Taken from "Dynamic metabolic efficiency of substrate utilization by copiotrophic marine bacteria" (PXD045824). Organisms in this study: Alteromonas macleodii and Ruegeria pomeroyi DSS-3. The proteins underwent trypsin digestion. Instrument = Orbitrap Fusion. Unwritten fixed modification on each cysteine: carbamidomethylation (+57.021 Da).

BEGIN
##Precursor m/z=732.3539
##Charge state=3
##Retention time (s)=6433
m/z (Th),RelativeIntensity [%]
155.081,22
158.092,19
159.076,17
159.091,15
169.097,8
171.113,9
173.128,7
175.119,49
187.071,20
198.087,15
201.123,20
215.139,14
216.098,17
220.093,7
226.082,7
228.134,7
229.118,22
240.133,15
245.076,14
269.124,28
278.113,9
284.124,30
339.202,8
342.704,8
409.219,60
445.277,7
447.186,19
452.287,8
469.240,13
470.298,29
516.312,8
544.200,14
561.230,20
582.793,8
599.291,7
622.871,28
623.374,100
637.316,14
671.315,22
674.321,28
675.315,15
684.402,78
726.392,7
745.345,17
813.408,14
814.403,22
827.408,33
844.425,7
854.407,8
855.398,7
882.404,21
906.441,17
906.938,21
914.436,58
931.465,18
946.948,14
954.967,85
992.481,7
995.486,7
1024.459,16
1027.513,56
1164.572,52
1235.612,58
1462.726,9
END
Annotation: y1 +R = 175.119 | y3 +YA = 409.219 | y5 +FD = 671.315 | y7 +GV = 827.408 | y8 +S = 914.436 | y9 +L = 1027.513 | y10 +H = 1164.572 | y10 2+ = 582.793 | y11 +A = 1235.612 | y13 +NI = 1462.726 | y14 2+ +Y = 813.408 | y16 2+ +GE = 906.441 | y17 2+ +P = 954.967 | b2 +AS = 159.076 | y1-NH3 = 158.092 | b3-H2O = 269.124 | internal-PG = 155.081 | internal-LS-CO = 173.128 | internal-GE = 187.071 | internal-SQ-H2O = 198.087 | internal-LS = 201.123 | internal-SQ = 216.098 | internal-NI = 228.134 | internal-YN = 278.113 | internal-PGE = 284.124 | internal-PGEY = 447.186 | internal-PGEYN = 561.230 | y16 2+ iso1 = 906.938
Call: ASQPGEYNIAHLSGVFDYAR
Est. probability: 99%
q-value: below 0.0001
Protein match: Spermidine/putrescine ABC transporter, periplasmic substrate-binding protein (SPO2007, Q5LRW4)
Protein positions: 102-121
Organism: Ruegeria pomeroyi